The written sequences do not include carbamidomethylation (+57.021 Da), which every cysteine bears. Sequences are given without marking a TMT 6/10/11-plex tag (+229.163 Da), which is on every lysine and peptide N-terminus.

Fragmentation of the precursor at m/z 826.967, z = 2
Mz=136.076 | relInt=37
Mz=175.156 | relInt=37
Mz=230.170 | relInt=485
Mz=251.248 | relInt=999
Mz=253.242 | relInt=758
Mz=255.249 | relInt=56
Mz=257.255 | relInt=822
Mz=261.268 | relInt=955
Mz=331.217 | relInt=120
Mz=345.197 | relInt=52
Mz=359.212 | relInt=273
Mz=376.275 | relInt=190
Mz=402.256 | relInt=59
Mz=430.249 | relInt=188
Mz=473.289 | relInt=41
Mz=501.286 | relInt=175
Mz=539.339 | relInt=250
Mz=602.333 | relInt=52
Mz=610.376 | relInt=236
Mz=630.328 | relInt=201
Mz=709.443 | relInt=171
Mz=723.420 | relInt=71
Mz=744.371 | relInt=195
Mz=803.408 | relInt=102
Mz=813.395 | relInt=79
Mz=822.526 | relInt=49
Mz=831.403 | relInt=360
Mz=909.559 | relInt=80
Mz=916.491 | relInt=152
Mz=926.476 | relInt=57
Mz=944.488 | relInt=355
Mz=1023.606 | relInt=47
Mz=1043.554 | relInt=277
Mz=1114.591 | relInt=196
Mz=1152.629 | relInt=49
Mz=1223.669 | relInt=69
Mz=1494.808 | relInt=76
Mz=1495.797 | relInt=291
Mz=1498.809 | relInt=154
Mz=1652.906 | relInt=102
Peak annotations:
230.170  cleaved tag
831.403  b(6)
944.488  b(7)
1043.554  b(8)
359.212  b(1)
539.339  y(2)
610.376  y(3)
630.328  b(4)
1114.591  b(9)
744.371  b(5)
376.275  y(1)
430.249  b(2)
501.286  b(3)
709.443  y(4)
916.491  a(7)
331.217  a(1)
803.408  a(6)
909.559  y(6)
813.395  b(6)-H2O
402.256  a(2)
926.476  b(7)-H2O
602.333  a(4)
822.526  y(5)
1023.606  y(7)
473.289  a(3)
136.076  imm(Y)
Possible peptides:
  EAAENSLVAYK - 99%
Modified residues: only the fixed ones
Formula: C68[13C]8H123N15[15N]2O23
Calculated monoisotopic mass: 1651.9187 Da
Explained intensity: 50%
Bonds covered: 10 of 10
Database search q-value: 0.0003
Protein: 14-3-3 protein epsilon (MGAL_10B038779, A0A8B6GKK5)
Position in protein: 297-307
Taxon: Mytilus galloprovincialis
Residues the ladder does not order: none

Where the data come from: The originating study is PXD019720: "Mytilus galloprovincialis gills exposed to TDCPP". The sample was taken from Mytilus galloprovincialis. Sample conditions: run type: fraction series; material: gills; mixed conditions: control, solvent control (acetone) and TDCPP 10 µg/L at 7 and 28 days; extract: high pH reversed-phase peptide fraction; fraction: fraction 4. Protein digestion was performed with trypsin. Spectra from LTQ Orbitrap Elite.